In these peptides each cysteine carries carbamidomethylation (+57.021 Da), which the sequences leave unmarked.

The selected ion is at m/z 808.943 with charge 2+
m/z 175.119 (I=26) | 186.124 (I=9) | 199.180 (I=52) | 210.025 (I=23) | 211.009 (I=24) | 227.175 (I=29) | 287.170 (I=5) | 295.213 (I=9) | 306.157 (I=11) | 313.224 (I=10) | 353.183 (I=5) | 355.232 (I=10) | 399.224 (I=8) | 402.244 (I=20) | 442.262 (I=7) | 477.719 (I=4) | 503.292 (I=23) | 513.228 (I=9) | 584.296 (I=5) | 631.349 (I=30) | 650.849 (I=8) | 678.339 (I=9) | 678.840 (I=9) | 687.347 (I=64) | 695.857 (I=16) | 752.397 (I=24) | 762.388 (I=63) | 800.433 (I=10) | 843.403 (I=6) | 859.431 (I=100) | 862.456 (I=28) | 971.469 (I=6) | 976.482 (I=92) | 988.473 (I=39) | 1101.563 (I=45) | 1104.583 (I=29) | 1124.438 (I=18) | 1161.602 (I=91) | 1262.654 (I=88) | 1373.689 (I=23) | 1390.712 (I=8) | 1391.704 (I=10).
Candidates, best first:
* ILQTGKDVMQTGAVR (99%)
PTMs: none
Formula: C68H121N21O22S
Monoisotopic mass: 1615.8716 Da
Bonds covered: 11 of 14
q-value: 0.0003
Neutral mass: 1615.871 Da
Order not shown by the fragments: D7-V8, G12-V14
Ions assigned: 175.119: y1 | 186.124: int(GK) | 199.180: a2 | 227.175: b2 | 287.170: int(TGK) | 355.232: b3 | 402.244: y4 | 503.292: y5 | 631.349: y6 | 687.347: y13-NH3^2 | 695.857: y13^2 | 752.397: y14^2 | 762.388: y7 | 800.433: precursor-NH3^2 | 976.482: y9 | 1104.583: y10 | 1161.602: y11 | 1262.654: y12 | 1373.689: y13-NH3 | 1390.712: y13 | 1391.704: y13 isotope

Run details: The sample was taken from Salmo salar. Conditions of this sample: material: blood plasma. Protease for the digest: trypsin. Acquisition was done on Q Exactive.